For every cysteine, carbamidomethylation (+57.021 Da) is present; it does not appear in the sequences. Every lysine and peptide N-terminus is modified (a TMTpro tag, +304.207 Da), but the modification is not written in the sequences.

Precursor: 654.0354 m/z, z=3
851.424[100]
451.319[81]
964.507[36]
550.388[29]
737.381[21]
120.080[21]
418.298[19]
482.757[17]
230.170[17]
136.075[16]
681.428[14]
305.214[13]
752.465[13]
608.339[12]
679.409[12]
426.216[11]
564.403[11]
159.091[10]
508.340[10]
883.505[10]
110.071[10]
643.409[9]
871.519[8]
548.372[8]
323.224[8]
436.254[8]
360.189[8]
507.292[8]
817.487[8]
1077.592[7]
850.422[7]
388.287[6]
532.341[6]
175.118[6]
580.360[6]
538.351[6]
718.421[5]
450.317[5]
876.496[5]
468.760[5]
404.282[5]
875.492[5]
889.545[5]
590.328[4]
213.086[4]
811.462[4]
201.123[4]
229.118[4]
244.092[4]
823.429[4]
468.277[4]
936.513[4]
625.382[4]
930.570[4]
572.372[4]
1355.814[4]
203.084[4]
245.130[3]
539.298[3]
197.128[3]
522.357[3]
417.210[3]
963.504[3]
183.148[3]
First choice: MATENIIMAMVK
Estimated confidence: 99%
Theoretical neutral mass: 1959.0852 Da
Intensity explained: 53%
Cleavages seen: 11 of 11
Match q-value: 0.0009
Organism: Mus musculus
Observed mass: 1959.084 Da
Cleavage: one end was not made by the enzyme
Residues the ladder does not order: none
Fragment ions:
m/z 203.08: internal MA
m/z 244.09: internal EN
m/z 245.13: internal IM
m/z 305.21: intact tag
m/z 436.25: b1
m/z 451.32: y1
m/z 507.29: b2
m/z 550.39: y2
m/z 590.33: b3-H2O
m/z 608.34: b3
m/z 681.43: y3
m/z 737.38: b4
m/z 752.47: y4
m/z 823.43: a5
m/z 851.42: b5
m/z 883.51: y5
m/z 936.51: a6
m/z 964.51: b6
m/z 1077.59: b7

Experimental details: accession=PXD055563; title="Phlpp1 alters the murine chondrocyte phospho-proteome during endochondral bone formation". Organism of origin: Mus musculus. Experimental condition: material: chondrocytes; extract: total protein (unenriched); fraction: 06. The proteins were cleaved with trypsin. The measurements were made on Orbitrap Fusion Lumos.